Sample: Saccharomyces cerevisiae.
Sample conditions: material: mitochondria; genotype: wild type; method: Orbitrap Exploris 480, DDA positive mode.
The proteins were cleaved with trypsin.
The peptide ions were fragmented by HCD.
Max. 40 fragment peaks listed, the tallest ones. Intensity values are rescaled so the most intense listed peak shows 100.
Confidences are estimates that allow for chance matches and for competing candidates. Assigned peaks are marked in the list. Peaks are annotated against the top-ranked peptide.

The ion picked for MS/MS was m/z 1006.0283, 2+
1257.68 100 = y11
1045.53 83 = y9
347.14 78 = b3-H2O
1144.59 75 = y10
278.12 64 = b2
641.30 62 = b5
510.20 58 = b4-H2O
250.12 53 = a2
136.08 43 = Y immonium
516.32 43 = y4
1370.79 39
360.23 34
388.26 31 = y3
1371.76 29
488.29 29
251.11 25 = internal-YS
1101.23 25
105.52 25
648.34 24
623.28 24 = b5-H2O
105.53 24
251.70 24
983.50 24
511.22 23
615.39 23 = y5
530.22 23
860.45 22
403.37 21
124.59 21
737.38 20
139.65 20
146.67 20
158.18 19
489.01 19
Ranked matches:
- NYSYLIIVGDEEVQLQK (near certain)
PTMs: none
Calculated mass: 2010.0310 Da
Error: +5.5 ppm
Explained intensity: 61%
Backbone bonds with an ion: 8 of 16
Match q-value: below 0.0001
Source protein: Threonine--tRNA ligase, mitochondrial (MST1, P07236)
Protein's organism: Saccharomyces cerevisiae
Order not shown by the fragments: N1-Y2, S3-L5, G9-E12, L15-K17